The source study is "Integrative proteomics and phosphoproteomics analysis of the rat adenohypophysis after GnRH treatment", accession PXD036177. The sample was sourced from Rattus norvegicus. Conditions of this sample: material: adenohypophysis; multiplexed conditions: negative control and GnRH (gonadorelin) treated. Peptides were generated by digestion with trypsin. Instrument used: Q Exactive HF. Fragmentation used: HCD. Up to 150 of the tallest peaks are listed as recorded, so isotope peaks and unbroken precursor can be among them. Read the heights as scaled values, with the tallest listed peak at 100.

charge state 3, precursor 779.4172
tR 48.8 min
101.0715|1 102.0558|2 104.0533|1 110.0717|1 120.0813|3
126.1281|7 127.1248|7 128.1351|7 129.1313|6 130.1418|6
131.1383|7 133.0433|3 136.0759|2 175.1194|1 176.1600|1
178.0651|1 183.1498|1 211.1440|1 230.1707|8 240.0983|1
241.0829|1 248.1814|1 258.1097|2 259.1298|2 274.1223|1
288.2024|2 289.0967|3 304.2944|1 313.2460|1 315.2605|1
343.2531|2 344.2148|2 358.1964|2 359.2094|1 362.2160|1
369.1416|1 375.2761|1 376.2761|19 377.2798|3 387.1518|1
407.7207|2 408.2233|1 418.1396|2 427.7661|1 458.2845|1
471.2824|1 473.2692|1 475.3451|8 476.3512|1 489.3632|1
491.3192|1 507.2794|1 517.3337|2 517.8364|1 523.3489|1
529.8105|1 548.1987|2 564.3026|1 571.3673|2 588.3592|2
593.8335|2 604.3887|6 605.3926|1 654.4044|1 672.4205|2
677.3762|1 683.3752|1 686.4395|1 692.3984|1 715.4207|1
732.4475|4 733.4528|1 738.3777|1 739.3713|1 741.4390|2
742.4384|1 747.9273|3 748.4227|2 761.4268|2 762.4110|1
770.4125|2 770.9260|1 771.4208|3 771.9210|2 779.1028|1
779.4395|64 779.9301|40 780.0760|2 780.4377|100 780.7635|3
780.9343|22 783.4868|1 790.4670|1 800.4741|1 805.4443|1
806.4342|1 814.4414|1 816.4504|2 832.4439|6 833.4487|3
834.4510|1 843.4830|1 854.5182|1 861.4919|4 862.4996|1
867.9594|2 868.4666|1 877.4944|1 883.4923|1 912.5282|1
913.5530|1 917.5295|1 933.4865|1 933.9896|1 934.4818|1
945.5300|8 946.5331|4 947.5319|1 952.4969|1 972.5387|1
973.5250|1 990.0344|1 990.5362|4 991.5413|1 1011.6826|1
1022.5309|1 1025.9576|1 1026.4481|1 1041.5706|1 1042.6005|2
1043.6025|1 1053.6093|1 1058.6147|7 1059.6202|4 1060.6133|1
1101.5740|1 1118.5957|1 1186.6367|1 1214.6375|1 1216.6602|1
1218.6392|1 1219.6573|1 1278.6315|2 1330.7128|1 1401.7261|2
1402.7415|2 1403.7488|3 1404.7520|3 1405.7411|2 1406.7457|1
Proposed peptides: {"(+229.16)-EVLTC(+57.02)ILC(+57.02)QEEQEVK(+229.16)": "almost certain"}
PTMs: a TMT 6/10/11-plex tag on the N-terminus, carbamidomethylation on C5, carbamidomethylation on C8 and a TMT 6/10/11-plex tag on K15 | Chemical formula: C94[13C]8H172N22[15N]2O33S2 | Monoisotopic mass: 2335.2169 Da | Mass error: +5.5 ppm | Cleavages seen: 14 of 14 | Neutral mass: 2335.230 Da
Peak assignments: 376.2761 = y1; 475.3451 = y2; 604.3887 = y3; 732.4475 = y4; 861.4919 = y5; 990.5362 = y6; 1118.5957 = y7; 1278.6315 = y8; 359.2094 = b1; 458.2845 = b2; 571.3673 = b3; 672.4205 = b4; 832.4439 = b5; 945.5300 = b6; 1058.6147 = b7; 1218.6392 = b8; 715.4207 = y4-NH3; 843.4830 = y5-H2O; 1101.5740 = y7-NH3; 654.4044 = b4-H2O; 814.4414 = b5-H2O; 917.5295 = a6; 240.0983 = internal-QE-H2O; 258.1097 = internal-QE; 274.1223 = internal-C(+57.02)I; 289.0967 = internal-C(+57.02)Q; 369.1416 = internal-QEE-H2O; 387.1518 = internal-QEE; 418.1396 = internal-C(+57.02)QE; 101.0715 = imm Q; 102.0558 = imm E; 133.0433 = imm C(cam); 230.1707 = tag ion; 126.1281 = tag reporter; 127.1248 = tag reporter; 128.1351 = tag reporter; 129.1313 = tag reporter; 130.1418 = tag reporter; 131.1383 = tag reporter; 377.2798 = y1 isotope; 476.3512 = y2 isotope; 605.3926 = y3 isotope; 733.4528 = y4 isotope; 833.4487 = b5 isotope; 834.4510 = b5 2nd isotope; 862.4996 = y5 isotope; 946.5331 = b6 isotope; 947.5319 = b6 2nd isotope; 991.5413 = y6 isotope; 1059.6202 = b7 isotope